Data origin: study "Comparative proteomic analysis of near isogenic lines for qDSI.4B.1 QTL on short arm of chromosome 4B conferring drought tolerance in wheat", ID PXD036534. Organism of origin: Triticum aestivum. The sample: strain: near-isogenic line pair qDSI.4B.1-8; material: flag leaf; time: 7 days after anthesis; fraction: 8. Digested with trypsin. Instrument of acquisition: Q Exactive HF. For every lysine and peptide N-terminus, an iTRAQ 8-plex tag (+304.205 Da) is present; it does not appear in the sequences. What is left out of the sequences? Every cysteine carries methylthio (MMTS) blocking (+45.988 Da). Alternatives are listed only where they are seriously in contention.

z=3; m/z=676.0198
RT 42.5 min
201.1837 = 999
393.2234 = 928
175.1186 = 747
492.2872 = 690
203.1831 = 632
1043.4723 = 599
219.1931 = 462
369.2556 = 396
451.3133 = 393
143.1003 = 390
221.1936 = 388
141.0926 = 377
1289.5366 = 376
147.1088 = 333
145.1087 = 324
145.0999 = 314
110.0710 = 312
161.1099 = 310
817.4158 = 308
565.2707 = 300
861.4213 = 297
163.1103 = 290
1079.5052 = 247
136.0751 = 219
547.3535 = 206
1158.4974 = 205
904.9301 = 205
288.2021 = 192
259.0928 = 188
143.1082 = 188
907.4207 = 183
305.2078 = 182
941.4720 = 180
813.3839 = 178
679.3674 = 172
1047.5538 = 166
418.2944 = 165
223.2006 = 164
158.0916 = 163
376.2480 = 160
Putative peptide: KMDTETFGDFAR
Posterior probability: 99%
Elemental formula: C75[13C]14H140N22[15N]2O27S | Theoretical neutral mass: 2025.0451 Da | Precursor error: -3.7 ppm | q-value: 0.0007 | From protein: DFDF domain-containing protein (CFC21_033295, A0A9R1F174) | Position in protein: 556-567 | Species: Triticum aestivum | Measured neutral mass: 2025.038 Da
Peak annotations: [(175.1186, "y1"), (393.2234, "y3"), (565.2707, "y5"), (813.3839, "y7"), (1043.4723, "y9"), (1158.4974, "y10"), (1289.5366, "y11"), (369.2556, "b1^2+"), (492.2872, "b3^2+"), (817.4158, "b9^2+"), (158.0916, "y1-17"), (305.2078, "cleaved tag")]